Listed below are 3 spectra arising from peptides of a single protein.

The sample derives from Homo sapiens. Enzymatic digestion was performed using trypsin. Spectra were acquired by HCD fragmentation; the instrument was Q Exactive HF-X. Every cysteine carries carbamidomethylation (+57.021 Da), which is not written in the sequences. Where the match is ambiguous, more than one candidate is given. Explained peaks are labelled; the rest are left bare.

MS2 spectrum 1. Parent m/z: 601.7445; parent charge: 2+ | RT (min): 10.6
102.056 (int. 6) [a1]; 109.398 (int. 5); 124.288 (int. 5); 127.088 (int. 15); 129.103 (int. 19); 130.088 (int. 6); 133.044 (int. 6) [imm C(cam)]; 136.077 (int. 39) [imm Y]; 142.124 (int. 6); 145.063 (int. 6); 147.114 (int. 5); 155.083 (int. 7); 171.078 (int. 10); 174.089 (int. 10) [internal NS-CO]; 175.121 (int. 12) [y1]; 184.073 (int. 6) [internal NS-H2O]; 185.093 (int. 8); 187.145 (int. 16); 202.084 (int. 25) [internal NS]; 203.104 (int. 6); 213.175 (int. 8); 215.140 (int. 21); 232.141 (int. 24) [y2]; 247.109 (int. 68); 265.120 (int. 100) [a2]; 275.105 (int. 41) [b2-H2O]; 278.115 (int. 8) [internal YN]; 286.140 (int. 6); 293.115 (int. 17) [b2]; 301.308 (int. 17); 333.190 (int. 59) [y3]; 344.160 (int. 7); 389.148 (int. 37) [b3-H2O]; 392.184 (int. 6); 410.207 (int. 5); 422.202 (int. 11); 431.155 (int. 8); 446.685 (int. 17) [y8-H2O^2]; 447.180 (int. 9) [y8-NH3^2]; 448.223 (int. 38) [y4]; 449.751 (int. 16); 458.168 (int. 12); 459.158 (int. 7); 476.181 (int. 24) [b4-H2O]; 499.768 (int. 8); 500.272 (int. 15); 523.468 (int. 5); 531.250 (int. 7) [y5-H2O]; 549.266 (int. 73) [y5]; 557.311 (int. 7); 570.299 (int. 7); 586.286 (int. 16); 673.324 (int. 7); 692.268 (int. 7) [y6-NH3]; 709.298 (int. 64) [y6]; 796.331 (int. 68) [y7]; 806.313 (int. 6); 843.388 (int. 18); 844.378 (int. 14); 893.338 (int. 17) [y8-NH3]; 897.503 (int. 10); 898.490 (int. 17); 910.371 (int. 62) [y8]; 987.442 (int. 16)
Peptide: EYNSCTDTGR, 0.99

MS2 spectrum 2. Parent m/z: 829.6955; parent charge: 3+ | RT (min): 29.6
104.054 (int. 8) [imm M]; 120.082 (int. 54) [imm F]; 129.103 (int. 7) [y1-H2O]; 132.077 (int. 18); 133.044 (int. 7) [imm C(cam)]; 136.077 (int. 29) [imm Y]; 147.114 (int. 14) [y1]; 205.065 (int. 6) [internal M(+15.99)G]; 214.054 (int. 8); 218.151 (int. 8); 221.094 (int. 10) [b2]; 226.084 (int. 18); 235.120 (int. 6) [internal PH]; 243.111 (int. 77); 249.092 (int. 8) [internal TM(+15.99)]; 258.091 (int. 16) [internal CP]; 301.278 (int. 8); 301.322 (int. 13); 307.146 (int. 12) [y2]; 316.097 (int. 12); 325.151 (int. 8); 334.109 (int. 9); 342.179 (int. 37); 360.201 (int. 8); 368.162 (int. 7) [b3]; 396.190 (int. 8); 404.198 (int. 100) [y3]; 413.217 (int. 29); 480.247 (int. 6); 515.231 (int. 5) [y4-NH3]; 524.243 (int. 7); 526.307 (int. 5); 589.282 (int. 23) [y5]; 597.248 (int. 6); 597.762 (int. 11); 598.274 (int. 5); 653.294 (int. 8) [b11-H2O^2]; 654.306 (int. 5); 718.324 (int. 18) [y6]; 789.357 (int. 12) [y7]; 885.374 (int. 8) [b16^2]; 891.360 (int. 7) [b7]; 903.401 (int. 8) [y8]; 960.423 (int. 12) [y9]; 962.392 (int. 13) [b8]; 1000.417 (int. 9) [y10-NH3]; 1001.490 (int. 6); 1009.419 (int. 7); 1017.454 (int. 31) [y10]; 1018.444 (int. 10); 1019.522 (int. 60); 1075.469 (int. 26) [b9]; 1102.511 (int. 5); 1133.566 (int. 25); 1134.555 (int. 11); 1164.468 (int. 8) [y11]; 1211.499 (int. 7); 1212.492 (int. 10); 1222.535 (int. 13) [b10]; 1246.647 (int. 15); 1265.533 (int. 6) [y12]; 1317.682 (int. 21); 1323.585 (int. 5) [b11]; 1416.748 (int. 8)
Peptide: YGFCPHEALFTM(+15.99)GGNAEGQPCK, 0.99
Likely co-fragmented peptide: NQVALNPQNTVFDAK, charge 2, m/z 829.93; its peaks: 218.15 is y2 | 243.11 is b2 | 342.18 is b3 | 413.22 is b4 | 480.25 is y4 | 1019.52 is y9 | 1133.57 is y10 | 1246.65 is y11 | 1317.68 is y12 | 1416.75 is y13

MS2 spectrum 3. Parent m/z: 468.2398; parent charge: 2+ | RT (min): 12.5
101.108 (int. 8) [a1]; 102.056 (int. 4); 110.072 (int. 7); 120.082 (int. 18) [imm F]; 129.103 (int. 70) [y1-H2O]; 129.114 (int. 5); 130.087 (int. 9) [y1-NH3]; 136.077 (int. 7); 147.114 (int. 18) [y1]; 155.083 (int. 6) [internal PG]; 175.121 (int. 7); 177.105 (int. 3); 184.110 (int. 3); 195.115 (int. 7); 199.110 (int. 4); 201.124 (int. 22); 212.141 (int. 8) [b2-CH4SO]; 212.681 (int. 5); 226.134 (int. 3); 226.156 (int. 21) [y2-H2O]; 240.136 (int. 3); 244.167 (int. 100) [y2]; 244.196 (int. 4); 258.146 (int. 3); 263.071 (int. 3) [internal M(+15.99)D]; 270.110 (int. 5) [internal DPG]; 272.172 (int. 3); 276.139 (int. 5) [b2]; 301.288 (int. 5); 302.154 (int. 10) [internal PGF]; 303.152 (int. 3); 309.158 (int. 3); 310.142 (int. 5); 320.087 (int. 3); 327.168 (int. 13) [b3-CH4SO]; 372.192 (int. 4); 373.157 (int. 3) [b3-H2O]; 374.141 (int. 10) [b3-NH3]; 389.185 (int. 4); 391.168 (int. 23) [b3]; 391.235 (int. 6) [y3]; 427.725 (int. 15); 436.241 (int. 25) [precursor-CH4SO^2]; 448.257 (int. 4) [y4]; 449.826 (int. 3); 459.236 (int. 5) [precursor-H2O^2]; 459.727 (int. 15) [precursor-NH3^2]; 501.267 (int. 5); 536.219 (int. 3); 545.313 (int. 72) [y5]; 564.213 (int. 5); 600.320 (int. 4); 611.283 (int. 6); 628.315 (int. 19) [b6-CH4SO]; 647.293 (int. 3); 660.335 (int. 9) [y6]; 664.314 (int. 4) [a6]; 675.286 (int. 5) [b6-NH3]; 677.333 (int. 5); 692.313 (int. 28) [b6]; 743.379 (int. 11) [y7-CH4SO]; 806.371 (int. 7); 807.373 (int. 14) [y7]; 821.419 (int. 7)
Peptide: KM(+15.99)DPGFPK, 0.99

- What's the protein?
  72 kDa type IV collagenase (MMP2, P08253).

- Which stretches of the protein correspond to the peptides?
  EYNSCTDTGR (243-252), YGFCPHEALFTMGGNAEGQPCK (271-292), KMDPGFPK (597-604).

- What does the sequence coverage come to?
  The peptides include 40 of the 660 residues of the protein (6%).